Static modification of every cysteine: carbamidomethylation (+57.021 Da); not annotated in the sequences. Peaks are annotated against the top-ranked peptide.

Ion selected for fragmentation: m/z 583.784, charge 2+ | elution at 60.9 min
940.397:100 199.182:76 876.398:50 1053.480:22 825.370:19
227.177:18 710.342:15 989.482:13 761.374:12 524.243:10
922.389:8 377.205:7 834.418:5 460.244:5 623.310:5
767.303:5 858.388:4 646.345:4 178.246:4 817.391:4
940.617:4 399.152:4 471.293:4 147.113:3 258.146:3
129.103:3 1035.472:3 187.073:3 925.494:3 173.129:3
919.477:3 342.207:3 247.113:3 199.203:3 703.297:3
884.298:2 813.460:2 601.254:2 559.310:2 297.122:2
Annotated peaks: 129.103 [y1-H2O], 147.113 [y1], 199.182 [a2], 227.177 [b2], 247.113 [internal-VM(ox)], 258.146 [y2-H2O], 342.207 [b3], 377.205 [y3], 460.244 [y4-CH4SO], 524.243 [y4], 559.310 [y5-CH4SO], 623.310 [y5], 646.345 [y6-CH4SO], 710.342 [y6], 761.374 [y7-CH4SO], 825.370 [y7], 876.398 [y8-CH4SO], 922.389 [y8-H2O], 940.397 [y8], 989.482 [y9-CH4SO], 1035.472 [y9-H2O], 1053.480 [y9]
Call: LLDDSVM(ox)TEK [99%]
Modified residues: oxidation on M7 | Chemical formula: C48H83N11O20S | Monoisotopic mass: 1165.5537 Da | Share of listed intensity explained: 87% | Bonds covered: 8 of 9 | Protein: Proteasome subunit alpha type-4 (pas-3, Q9N599) | Species: Caenorhabditis elegans | Order not fixed by the main ion series: T8-E9

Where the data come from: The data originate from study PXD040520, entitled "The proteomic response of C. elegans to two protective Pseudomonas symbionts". The biological material was derived from Caenorhabditis elegans. The sample: material: whole body; genotype: wild type; treatment: Pseudomonas lurida MYb11; time: 12 h post L4 (young adult); medium: peptone-free medium plates. Proteolysis was carried out with trypsin. Peptides were fragmented with HCD and the spectra were recorded on Orbitrap Fusion Lumos.